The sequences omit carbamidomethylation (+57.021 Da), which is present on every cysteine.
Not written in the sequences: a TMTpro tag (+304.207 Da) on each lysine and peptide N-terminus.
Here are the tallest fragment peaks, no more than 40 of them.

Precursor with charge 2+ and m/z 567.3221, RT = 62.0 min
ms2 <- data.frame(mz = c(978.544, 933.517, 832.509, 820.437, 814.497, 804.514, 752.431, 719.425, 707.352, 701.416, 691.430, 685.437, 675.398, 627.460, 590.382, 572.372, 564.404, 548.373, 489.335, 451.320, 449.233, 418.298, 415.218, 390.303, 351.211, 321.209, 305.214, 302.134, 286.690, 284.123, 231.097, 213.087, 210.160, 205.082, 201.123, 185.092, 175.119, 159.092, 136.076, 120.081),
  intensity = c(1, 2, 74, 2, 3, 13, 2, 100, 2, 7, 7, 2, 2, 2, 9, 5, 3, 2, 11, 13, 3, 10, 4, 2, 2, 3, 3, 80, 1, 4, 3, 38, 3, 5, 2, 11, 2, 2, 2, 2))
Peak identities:
205.08 y2
302.13 y3
415.22 y4
418.30 b1
489.34 b2
590.38 b3
719.43 b4
832.51 b5
284.12 y3-18
572.37 b3-18
701.42 b4-18
814.50 b5-18
390.30 a1
691.43 a4
804.51 a5
185.09 PD-28 internal
213.09 PD internal
231.10 TE internal
305.21 intact tag
Assignment: LATELPDA
Chance of being right: 0.99
Error: -0.4 ppm
Bonds covered: 6 of 7
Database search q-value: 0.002
Termini: one end was not made by the enzyme
Order taken from the database: D7-A8

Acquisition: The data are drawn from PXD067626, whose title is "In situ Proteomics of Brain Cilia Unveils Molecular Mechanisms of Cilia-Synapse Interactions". This one is from Mus musculus. Sample details: extract: streptavidin-enriched biotinylated proteins; fraction: fraction 2. Proteins were proteolysed with trypsin. These are HCD spectra.